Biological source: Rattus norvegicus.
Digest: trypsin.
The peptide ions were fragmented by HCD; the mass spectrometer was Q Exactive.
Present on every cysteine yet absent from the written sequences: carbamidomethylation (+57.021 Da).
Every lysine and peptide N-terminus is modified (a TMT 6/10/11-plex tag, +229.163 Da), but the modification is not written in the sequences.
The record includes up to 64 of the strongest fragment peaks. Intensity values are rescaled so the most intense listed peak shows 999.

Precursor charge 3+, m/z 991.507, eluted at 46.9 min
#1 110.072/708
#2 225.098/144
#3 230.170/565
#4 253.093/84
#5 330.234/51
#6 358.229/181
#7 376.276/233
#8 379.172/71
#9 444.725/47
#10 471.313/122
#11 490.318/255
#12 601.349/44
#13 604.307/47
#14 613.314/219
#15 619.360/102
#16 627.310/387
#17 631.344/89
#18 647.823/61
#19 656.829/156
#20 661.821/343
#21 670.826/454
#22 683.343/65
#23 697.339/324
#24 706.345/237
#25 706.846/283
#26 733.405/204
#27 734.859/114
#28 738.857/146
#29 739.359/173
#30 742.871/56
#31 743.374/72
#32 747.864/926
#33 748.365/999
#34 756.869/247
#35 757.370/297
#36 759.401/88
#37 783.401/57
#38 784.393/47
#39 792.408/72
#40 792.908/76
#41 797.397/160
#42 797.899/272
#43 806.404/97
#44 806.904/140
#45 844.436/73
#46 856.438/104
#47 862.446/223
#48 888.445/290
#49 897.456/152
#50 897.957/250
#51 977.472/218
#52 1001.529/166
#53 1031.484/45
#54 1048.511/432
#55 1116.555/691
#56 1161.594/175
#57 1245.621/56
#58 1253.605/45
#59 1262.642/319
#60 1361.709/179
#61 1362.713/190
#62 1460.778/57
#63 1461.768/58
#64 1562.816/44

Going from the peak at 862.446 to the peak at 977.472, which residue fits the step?
The interval measures 115.026 and matches aspartate (D), residue mass 115.027.

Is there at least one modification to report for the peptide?
The answer is no.

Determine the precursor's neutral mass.
It is 2971.499 Da, since (m/z − 1.00728) × 3 gives that value.

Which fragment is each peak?
y1 +K	376.276
y2 +N	490.318
y3 +E	619.360
y4 +N	733.405
y5 +E	862.446
y6 +D	977.472
y7 +A	1048.511
y8 +I	1161.594
y9 +T	1262.642
y10 +V	1361.709
y11 +V	1460.778
b1 +Q	358.229
b2 +L	471.313
b3 +C	631.344
b4 +Q	759.401
b5 +E	888.445
b6 +L	1001.529
b7 +D	1116.555
b8 +H	1253.605
b8++	627.310
b9++ +S	670.826
b10++ +A	706.345
b11++ +T	756.869
b12++ +V	806.404
y3-H2O	601.349
y5-H2O	844.436
y7-NH3	1031.484
y9-NH3	1245.621
b9-H2O++	661.821
b10-H2O++	697.339
b11-H2O++	747.864
b12-H2O++	797.397
b14-H2O++	897.456
a1	330.234
int. HS	225.098
int. DH	253.093
imm(H)	110.072
intact tag	230.170
b10++ isotope	706.846
b11-H2O++ isotope	748.365
b11++ isotope	757.370
b12-H2O++ isotope	797.899
b12++ isotope	806.904
b14-H2O++ isotope	897.957
y10 isotope	1362.713

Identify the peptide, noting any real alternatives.
QLCQELDHSATVVTIADENENK
Reliability: 0.99
Lower-ranked matches: none close

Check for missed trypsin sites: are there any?
Missed sites: 0.

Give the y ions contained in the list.
y1, y2, y3, y4, y5, y6, y7, y8, y9, y10 and y11.

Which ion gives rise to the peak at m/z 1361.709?
Identity of m/z 1361.709: y10 - the last 10 residues (VTIADENENK), charge 1+.